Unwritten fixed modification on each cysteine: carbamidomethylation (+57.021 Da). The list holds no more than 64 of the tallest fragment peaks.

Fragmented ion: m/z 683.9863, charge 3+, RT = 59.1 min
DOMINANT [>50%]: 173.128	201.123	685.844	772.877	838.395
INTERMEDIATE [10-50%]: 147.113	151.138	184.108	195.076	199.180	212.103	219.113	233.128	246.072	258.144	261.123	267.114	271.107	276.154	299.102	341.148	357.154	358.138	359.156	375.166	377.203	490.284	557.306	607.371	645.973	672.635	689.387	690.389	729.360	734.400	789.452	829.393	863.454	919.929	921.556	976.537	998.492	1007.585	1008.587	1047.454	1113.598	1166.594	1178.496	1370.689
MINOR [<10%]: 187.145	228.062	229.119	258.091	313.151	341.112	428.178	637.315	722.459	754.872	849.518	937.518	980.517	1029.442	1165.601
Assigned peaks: y1 = 147.11, y2 = 276.15, y3 = 377.20, y4 = 490.28, y7 = 863.45, y8 = 976.54, y9 = 1113.60, y9(2+) = 557.31, y10(2+) = 637.32, y11 = 1370.69, y11(2+) = 685.84, y12(2+) = 729.36, y13(2+) = 772.88, y14(2+) = 838.40, y15(2+) = 919.93, y16(3+) = 645.97, b2 = 212.10, b3 = 375.17, y2-H2O = 258.14, y14-H2O(2+) = 829.39, b2-NH3 = 195.08, b3-H2O = 357.15, b3-NH3 = 358.14, a2 = 184.11, int PY-CO = 233.13, int PC = 258.09, int PY = 261.12
Plausible peptides: {"NPYMSSPCHIEMILTEK": "99%"}
Calculated monoisotopic mass: 2048.9370 Da
Error: +0.1 ppm
Bond coverage: 14 of 16
Measured neutral mass: 2048.937 Da
Order not fixed by the main ion series: E11-I13

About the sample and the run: Organism(s): Homo sapiens. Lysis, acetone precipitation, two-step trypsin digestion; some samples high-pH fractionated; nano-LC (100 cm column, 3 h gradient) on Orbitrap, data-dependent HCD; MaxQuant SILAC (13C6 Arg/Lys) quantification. Conditions of this sample: strain: HCA2-hTert; material: primary fibroblasts; genotype: wild type; treatment: heavy SILAC labeling (13C6 Arg, 13C6 Lys); time: 4 days of labeling; medium: SILAC MEM with 15% dialyzed FBS; setting: confluent quiescent culture; fraction: 4. The method of fragmentation was HCD.